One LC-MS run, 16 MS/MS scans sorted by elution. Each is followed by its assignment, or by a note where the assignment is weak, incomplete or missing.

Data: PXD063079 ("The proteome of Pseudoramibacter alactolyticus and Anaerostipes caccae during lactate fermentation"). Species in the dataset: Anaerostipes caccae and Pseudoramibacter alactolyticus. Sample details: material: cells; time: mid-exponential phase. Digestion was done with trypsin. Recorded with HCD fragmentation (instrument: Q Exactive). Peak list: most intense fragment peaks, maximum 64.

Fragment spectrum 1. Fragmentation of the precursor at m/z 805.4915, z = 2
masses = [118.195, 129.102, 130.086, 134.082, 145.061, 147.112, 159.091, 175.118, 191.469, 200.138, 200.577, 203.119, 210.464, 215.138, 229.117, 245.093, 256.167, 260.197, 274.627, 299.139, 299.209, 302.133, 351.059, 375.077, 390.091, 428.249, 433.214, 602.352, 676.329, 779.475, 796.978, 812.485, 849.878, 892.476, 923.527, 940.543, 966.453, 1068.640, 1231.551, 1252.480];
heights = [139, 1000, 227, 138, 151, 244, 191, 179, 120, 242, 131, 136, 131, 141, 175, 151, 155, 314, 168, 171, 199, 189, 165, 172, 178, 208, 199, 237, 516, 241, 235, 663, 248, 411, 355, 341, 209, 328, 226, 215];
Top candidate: AKVELKQPIVNEIK at M+1 (confidence 0.99)
Formula: C73H129N19O21 | Measured neutral mass: 1608.968 Da (M+1 peak)
Peak identities: 129.102 y1-H2O, 130.086 y1-NH3, 147.112 y1, 200.138 b2, 260.197 y2, 299.209 b3, 428.249 b4, 602.352 y5, 779.475 b7-H2O, 812.485 y7, 923.527 y8-NH3, 940.543 y8, 1068.640 y9

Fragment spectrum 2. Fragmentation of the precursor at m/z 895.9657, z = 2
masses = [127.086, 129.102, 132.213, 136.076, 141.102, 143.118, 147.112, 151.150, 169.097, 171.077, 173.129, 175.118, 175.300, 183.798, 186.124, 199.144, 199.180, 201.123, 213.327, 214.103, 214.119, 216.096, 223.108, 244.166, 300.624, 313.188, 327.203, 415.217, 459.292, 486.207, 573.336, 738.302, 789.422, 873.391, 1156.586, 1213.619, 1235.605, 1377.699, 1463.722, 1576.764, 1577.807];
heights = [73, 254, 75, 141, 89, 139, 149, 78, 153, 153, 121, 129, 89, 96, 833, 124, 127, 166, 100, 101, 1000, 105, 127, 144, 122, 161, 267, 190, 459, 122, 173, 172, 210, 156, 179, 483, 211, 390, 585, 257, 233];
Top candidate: NVLSYGGSLYYNPSKK at M+1 (confidence 0.90)
Formula: C82H124N20O25 | Measured neutral mass: 1789.917 Da (M+1 peak)
Peak identities: 129.102 y1-H2O, 136.076 imm(Y), 147.112 y1, 173.129 internal LS-CO, 186.124 a2, 201.123 internal LS, 214.119 b2, 313.188 internal PSK, 327.203 b3, 459.292 y4, 573.336 y5, 1156.586 y10, 1213.619 y11, 1463.722 y13

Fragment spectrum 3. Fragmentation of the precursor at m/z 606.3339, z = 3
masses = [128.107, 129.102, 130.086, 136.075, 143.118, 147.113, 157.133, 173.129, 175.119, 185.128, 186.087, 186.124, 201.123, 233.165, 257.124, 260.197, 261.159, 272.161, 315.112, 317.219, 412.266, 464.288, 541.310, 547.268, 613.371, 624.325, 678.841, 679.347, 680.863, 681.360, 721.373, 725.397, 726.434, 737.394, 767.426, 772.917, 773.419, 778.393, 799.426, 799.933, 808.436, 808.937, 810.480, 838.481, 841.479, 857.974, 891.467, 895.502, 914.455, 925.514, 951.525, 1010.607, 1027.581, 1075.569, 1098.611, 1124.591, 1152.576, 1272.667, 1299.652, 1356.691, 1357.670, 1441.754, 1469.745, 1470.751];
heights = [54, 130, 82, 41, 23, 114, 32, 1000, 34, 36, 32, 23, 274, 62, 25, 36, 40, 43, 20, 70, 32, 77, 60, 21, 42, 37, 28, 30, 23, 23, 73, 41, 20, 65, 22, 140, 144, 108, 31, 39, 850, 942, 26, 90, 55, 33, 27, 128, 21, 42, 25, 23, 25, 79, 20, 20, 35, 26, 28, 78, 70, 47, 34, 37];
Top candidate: TVAALREPSLGPC(+57.02)FGIK at M+1 (confidence 0.99)
Formula: C81H134N22O23S | Measured neutral mass: 1815.980 Da (M+1 peak)
Peak identities: 129.102 y1-H2O, 130.086 y1-NH3, 147.113 y1, 157.133 internal AL-CO, 173.129 a2, 185.128 internal AL, 201.123 b2, 260.197 y2, 272.161 b3, 315.112 internal GPC(+57.02), 317.219 y3, 412.266 internal AALR, 464.288 y4, 624.325 y5, 680.863 y12++, 681.360 y12++ iso1, 721.373 y6, 737.394 y13++, 772.917 y14++, 773.419 y14++ iso1, 778.393 y7, 799.426 y15-H2O++, 799.933 y15-NH3++, 808.436 y15++, 808.937 y15++ iso1, 810.480 a8, 838.481 b8, 857.974 y16++, 891.467 y8, 925.514 b9, 1075.569 y10

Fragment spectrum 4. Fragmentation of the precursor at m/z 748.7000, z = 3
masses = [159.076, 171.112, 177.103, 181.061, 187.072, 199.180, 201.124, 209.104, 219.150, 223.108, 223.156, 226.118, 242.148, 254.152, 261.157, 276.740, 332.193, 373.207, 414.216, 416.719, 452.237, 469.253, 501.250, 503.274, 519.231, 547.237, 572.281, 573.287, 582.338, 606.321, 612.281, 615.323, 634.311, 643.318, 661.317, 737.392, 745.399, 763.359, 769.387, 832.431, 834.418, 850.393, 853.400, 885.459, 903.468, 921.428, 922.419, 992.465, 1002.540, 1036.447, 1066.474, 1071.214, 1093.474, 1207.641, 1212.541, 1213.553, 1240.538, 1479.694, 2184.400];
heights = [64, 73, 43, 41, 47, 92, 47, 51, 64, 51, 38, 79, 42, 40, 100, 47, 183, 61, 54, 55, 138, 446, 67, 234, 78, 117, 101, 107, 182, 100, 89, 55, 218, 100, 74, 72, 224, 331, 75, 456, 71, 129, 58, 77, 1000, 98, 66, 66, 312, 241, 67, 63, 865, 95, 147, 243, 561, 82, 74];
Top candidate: RFAQMESADGFVASYIHAGGK at M+2 (confidence 0.99)
Formula: C99H148N28O30S | Measured neutral mass: 2243.078 Da (M+2 peak)
Peak identities: 159.076 internal SA, 171.112 internal VA, 187.072 internal AD, 209.104 internal HA, 261.157 y3, 332.193 y4, 373.207 y7++, 414.216 internal YIH, 416.719 y8++, 452.237 y9++, 469.253 y5, 503.274 b4, 547.237 b10++, 582.338 y6, 606.321 a5, 634.311 b5, 745.399 y7, 763.359 b6, 832.431 y8, 850.393 b7, 885.459 y9-H2O, 903.468 y9, 921.428 b8, 1002.540 y10, 1036.447 b9, 1093.474 b10, 1212.541 a11, 1213.553 a11 iso1, 1240.538 b11, 1479.694 y15

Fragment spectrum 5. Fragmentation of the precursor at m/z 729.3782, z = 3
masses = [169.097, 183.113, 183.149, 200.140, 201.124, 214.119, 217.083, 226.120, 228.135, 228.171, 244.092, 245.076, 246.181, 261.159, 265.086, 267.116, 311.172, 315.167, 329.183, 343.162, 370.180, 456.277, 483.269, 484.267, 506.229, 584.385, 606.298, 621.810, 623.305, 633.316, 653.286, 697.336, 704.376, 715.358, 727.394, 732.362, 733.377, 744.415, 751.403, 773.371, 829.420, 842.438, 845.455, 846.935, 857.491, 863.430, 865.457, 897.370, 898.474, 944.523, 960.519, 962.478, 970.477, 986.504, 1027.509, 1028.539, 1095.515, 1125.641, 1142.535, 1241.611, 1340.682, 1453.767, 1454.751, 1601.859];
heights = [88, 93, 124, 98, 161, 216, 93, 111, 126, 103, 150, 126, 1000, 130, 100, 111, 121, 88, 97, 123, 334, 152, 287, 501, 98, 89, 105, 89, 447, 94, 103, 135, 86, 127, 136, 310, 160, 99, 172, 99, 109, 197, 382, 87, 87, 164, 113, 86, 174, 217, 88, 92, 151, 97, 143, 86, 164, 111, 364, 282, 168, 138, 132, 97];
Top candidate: VNENKFIVVDEFKFDDVK at M+1 (confidence 0.99)
Formula: C101H153N23O31 | Measured neutral mass: 2185.113 Da (M+1 peak)
Peak identities: 214.119 b2, 217.083 internal DE-CO, 228.171 y2-H2O, 244.092 internal NE, 245.076 internal DE, 246.181 y2, 261.159 internal FI, 315.167 a3, 343.162 b3, 506.229 internal KFDD, 623.305 y5, 704.376 a6, 727.394 y12++, 732.362 b6, 733.377 y6-H2O, 751.403 y6, 845.455 b7, 846.935 b14-NH3++, 898.474 y7, 944.523 b8, 970.477 b16++, 986.504 y16++, 1027.509 y8, 1142.535 y9, 1241.611 y10, 1340.682 y11, 1453.767 y12

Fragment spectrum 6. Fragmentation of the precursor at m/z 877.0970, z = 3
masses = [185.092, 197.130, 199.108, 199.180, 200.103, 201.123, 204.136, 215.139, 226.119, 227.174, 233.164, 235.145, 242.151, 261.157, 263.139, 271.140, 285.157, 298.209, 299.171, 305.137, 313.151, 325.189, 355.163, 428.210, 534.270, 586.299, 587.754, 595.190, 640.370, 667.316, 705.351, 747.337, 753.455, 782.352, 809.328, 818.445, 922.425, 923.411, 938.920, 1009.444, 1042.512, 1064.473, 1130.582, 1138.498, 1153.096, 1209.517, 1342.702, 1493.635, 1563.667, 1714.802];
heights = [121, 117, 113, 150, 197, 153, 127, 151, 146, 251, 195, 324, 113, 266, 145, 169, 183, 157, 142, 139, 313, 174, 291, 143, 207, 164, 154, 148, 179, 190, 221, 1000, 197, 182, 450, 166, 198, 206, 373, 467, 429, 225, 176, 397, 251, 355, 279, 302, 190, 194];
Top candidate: IIAVNLEPQSPEQAESLC(+57.02)DC(+57.02)LNK at M+1 (confidence 0.95)
Formula: C110H182N30O40S2 | Measured neutral mass: 2628.269 Da (M+1 peak)
Peak identities: 199.180 a2, 227.174 b2, 261.157 y2, 285.157 internal AVN, 298.209 b3, 313.151 internal PQS, 355.163 internal EPQ, 534.270 y4, 753.455 b7, 782.352 y13++, 809.328 y6, 922.425 y7, 1009.444 y8, 1138.498 y9, 1209.517 y10, 1563.667 y13

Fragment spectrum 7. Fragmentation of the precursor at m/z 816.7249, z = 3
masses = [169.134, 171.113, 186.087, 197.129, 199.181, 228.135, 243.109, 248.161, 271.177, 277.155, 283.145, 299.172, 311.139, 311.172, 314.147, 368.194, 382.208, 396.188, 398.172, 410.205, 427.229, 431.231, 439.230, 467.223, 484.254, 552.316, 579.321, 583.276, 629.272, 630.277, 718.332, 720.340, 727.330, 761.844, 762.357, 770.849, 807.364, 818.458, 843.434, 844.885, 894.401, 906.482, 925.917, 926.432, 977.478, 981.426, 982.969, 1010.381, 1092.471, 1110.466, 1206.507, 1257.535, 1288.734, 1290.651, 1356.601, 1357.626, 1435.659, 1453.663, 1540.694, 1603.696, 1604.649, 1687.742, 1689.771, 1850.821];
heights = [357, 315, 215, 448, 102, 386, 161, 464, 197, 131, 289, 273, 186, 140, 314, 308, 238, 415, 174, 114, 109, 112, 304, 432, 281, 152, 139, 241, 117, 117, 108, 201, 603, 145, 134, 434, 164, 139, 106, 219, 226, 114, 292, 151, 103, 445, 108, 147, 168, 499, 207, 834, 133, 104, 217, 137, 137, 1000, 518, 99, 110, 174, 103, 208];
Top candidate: GLGANAIYFSPVFESSSHGYDTK at M+1 (confidence 0.99)
Formula: C111H159N27O36 | Measured neutral mass: 2447.153 Da (M+1 peak)
Peak identities: 169.134 internal PV-CO, 171.113 b2, 186.087 internal AN, 197.129 internal PV, 228.135 b3, 243.109 internal GAN, 248.161 y2, 271.177 a4, 277.155 internal IY, 283.145 internal YF-CO, 299.172 b4, 311.139 internal YF, 314.147 internal GANA, 396.188 b5-NH3, 398.172 internal YFS, 431.231 internal FSPV, 467.223 b6-NH3, 484.254 b6, 579.321 b7-H2O, 583.276 y5, 629.272 y11++, 718.332 y13-H2O++, 720.340 y6, 727.330 y13++, 761.844 y14-H2O++, 770.849 y14++, 807.364 y7, 894.401 y8, 925.917 y16++, 977.478 b10-NH3, 981.426 y9, 1092.471 y10-H2O, 1110.466 y10, 1257.535 y11, 1356.601 y12, 1435.659 y13-H2O, 1453.663 y13, 1540.694 y14, 1687.742 y15, 1850.821 y16

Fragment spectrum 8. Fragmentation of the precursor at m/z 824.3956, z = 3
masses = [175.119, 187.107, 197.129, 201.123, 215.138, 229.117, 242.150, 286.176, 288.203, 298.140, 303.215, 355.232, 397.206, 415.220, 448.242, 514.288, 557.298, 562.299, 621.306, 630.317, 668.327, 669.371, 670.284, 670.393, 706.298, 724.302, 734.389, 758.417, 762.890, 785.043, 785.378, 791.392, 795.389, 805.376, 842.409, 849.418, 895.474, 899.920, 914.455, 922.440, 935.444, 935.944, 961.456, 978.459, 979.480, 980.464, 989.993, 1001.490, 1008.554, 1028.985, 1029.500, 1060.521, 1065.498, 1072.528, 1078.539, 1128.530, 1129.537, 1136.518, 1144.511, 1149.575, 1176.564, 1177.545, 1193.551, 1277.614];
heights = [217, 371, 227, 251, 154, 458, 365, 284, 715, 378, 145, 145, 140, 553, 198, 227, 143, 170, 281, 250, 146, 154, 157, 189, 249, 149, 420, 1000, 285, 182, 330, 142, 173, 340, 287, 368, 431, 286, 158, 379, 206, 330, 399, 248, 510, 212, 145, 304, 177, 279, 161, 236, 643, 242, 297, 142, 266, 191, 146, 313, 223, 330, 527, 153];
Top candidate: EWAAEHVVGVAQGASEDIM(+15.99)ADLR at M+1 (confidence 0.98)
Formula: C105H164N30O37S | Measured neutral mass: 2470.165 Da (M+1 peak)
Peak identities: 175.119 y1, 288.203 y2, 621.306 y5, 630.317 b12-H2O++, 670.393 y6-CH4SO, 706.298 b6-H2O, 724.302 b6, 734.389 y6, 805.376 b7-H2O, 849.418 y7, 914.455 y8-CH4SO, 922.440 b8, 961.456 b9-H2O, 978.459 y8, 979.480 b9, 1001.490 y9-CH4SO, 1060.521 b10-H2O, 1065.498 y9, 1072.528 y10-CH4SO, 1078.539 b10, 1136.518 y10, 1149.575 b11, 1193.551 y11, 1277.614 b12

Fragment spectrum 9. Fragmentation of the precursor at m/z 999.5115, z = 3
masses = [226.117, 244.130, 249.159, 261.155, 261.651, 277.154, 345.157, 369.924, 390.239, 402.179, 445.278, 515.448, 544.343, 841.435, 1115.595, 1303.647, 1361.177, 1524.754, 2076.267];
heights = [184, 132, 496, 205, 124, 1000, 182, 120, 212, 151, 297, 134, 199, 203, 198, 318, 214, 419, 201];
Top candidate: LYIAC(+57.02)GISGATQHVSGIMNSDYIVAINK at M+1 (confidence 0.60)
Measured neutral mass: 2995.513 Da (M+1 peak)
Peak identities: 244.130 y2-NH3, 249.159 a2, 261.155 y2, 277.154 b2, 345.157 internal IAC(+57.02), 390.239 b3, 402.179 internal IAC(+57.02)G, 445.278 y4, 544.343 y5, 1303.647 y25++, 1524.754 y14

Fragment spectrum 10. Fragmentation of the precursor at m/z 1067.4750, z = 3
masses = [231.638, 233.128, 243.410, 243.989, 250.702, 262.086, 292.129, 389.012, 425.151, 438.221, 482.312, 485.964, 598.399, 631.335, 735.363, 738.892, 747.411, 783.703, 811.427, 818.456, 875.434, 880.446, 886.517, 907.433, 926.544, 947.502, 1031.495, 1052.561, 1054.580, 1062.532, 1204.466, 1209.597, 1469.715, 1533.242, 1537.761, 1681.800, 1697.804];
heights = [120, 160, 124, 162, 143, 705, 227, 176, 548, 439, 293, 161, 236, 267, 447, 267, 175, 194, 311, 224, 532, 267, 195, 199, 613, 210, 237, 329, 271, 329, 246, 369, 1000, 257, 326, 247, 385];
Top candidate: M(+15.99)NYQ(+0.98)ETYQEWLNNPYFDEATKEELK (confidence 0.40) / M(+15.99)NYQETYQ(+0.98)EWLNNPYFDEATKEELK (confidence 0.30) / M(+15.99)NYQETYQEWLNNPYFDEATKEELK at M+1 (confidence 0.10)
Measured neutral mass: 3199.403 Da
Peak identities for the first candidate: 262.086 b2, 292.129 internal YQ, 425.151 b3, 735.363 y12++, 818.456 y7, 947.502 y8, 1062.532 y9, 1204.466 b9, 1209.597 y10, 1469.715 y12, 1697.804 y14

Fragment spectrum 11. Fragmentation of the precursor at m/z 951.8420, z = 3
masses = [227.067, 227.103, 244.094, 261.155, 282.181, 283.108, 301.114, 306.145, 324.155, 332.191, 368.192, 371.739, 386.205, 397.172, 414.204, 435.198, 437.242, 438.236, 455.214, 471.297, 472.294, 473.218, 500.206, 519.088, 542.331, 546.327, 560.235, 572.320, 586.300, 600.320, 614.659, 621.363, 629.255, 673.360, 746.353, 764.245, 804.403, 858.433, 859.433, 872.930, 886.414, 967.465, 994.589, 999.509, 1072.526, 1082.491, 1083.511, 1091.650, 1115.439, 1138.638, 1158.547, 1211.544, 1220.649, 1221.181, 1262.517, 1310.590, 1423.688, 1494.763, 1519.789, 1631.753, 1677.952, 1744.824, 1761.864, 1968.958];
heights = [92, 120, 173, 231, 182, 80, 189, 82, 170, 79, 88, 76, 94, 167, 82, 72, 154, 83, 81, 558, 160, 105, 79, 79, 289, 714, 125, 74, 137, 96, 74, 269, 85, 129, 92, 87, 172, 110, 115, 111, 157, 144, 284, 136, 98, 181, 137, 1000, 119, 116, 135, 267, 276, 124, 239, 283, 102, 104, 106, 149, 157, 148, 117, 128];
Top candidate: QDGLYSVLYHPFGGNIPPELIAPINK at M+1 (confidence 0.90)
Formula: C134H202N32O37 | Measured neutral mass: 2852.504 Da (M+1 peak)
Peak identities: 227.067 b2-NH3, 227.103 internal PE, 244.094 b2, 261.155 y2, 282.181 internal IAP, 283.108 b3-H2O, 301.114 b3, 306.145 internal PPE-H2O, 324.155 internal PPE, 386.205 a4, 397.172 b4-NH3, 414.204 b4, 437.242 internal IPPE, 471.297 y4, 473.218 internal PFGGN, 542.331 y5, 546.327 y10++, 560.235 b5-NH3, 586.300 internal PFGGNI, 621.363 internal PPELIA, 858.433 b8-H2O, 859.433 b8-NH3, 872.930 b16-NH3++, 994.589 y9, 1091.650 y10, 1138.638 y21++, 1158.547 b10-H2O, 1631.753 b15-NH3, 1744.824 b16-NH3, 1761.864 b16

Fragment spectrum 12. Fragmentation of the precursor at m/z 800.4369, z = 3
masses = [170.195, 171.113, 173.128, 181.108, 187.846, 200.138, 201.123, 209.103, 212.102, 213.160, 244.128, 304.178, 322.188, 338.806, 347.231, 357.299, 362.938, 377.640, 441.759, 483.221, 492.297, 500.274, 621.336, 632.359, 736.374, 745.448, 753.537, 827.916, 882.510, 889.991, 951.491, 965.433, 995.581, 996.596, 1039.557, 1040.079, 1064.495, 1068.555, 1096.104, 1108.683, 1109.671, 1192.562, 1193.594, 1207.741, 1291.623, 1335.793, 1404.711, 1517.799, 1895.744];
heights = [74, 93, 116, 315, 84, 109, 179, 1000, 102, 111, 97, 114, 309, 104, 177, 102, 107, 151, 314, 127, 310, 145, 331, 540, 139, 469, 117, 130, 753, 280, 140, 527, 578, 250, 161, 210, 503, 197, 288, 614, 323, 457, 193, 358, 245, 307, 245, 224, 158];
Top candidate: HAIGLEN(+0.98)GDGVQVLIHIGLDTVK (confidence 0.98)
Formula: C106H175N29O34 | Precursor error: +1.4 ppm | Measured neutral mass: 2398.289 Da
Peak identities: 171.113 internal IG, 173.128 internal TV-CO, 181.108 a2, 201.123 internal TV, 209.103 b2, 213.160 internal VL, 304.178 b3-H2O, 322.188 b3, 347.231 y3, 441.759 y8++, 483.221 b10++, 492.297 b5, 621.336 b6, 632.359 y6, 736.374 b7, 745.448 y7, 827.916 b16++, 882.510 y8, 889.991 y17++, 965.433 b10, 995.581 y9, 1039.557 y20++, 1064.495 b11, 1068.555 b21-H2O++, 1096.104 y21++, 1108.683 y10, 1192.562 b12, 1207.741 y11, 1291.623 b13, 1335.793 y12, 1404.711 b14, 1517.799 b15

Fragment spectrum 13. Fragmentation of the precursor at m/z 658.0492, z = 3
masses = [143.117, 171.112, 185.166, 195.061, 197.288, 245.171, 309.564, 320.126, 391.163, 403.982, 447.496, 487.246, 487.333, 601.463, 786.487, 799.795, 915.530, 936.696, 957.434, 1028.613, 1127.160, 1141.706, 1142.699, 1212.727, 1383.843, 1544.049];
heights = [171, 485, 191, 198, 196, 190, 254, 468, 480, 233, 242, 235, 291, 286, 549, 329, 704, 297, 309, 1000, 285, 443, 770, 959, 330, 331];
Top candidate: IGVDGFAVAIIEEGIALRK at M+1 (confidence 0.90)
Formula: C90H151N23O26 | Measured neutral mass: 1971.126 Da (M+1 peak)
Peak identities: 143.117 a2, 171.112 b2, 320.126 internal DGF, 391.163 internal DGFA, 487.333 y4, 786.487 y7, 915.530 y8, 1028.613 y9, 1141.706 y10, 1212.727 y11

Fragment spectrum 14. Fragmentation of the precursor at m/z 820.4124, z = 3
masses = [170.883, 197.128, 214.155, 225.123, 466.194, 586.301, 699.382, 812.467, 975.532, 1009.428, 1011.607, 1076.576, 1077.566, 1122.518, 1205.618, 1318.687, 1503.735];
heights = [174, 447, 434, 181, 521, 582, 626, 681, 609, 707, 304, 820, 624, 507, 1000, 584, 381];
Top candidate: QLDGSYFTDLIETYLLSNTHK at M+1 (confidence 0.90)
Formula: C111H168N26O37 | Measured neutral mass: 2458.215 Da (M+1 peak)
Peak identities: 214.155 a2, 225.123 b2-NH3, 586.301 y5, 699.382 y6, 812.467 y7, 975.532 y8, 1009.428 b9-H2O, 1076.576 y9, 1122.518 b10-H2O, 1205.618 y10, 1318.687 y11

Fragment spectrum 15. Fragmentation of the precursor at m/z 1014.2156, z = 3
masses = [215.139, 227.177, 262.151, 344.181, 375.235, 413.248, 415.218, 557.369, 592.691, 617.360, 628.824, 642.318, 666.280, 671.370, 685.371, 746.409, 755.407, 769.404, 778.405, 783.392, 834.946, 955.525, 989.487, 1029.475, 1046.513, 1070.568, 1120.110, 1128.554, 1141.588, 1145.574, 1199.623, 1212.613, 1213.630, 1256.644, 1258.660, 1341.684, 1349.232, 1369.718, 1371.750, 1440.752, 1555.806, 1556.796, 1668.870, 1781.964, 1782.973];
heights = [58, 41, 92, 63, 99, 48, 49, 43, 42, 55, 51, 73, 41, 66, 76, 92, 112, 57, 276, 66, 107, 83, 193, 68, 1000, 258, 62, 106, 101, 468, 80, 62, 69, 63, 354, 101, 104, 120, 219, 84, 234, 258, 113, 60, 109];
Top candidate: TLEAADTVLREGIADIILVGNEEEILSR at M+1 (confidence 0.99)
Formula: C131H223N35O47 | Measured neutral mass: 3039.625 Da (M+1 peak)
Peak identities: 215.139 b2, 227.177 internal II, 262.151 y2, 344.181 b3, 375.235 y3, 415.218 b4, 617.360 y5, 628.824 b12++, 685.371 b13++, 746.409 y6, 769.404 b15-H2O++, 778.405 b15++, 783.392 b8-H2O, 834.946 b16++, 989.487 y8, 1029.475 y9-NH3, 1046.513 y9, 1070.568 b10, 1120.110 y20++, 1128.554 y10-NH3, 1145.574 y10, 1199.623 b11, 1256.644 b12, 1258.660 y11, 1369.718 b13, 1371.750 y12, 1440.752 b14, 1555.806 b15, 1668.870 b16, 1781.964 b17, 1782.973 b17 iso1

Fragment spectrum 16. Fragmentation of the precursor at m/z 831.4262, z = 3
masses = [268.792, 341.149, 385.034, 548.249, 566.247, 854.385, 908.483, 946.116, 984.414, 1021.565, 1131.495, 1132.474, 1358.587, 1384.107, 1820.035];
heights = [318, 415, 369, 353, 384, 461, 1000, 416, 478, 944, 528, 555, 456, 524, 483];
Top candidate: GVGPQDVALAIIGAVFEC(+57.02)GYVNN(+0.98)K (confidence 0.15) / GVGPQDVALAIIGAVFEC(+57.02)GYVN(+0.98)NK (confidence 0.15)
Measured neutral mass: 2491.257 Da
Peak identities for the first candidate: 341.149 internal PQD, 566.247 y9++, 908.483 b10, 984.414 y8, 1021.565 b11, 1131.495 y9, 1358.587 y12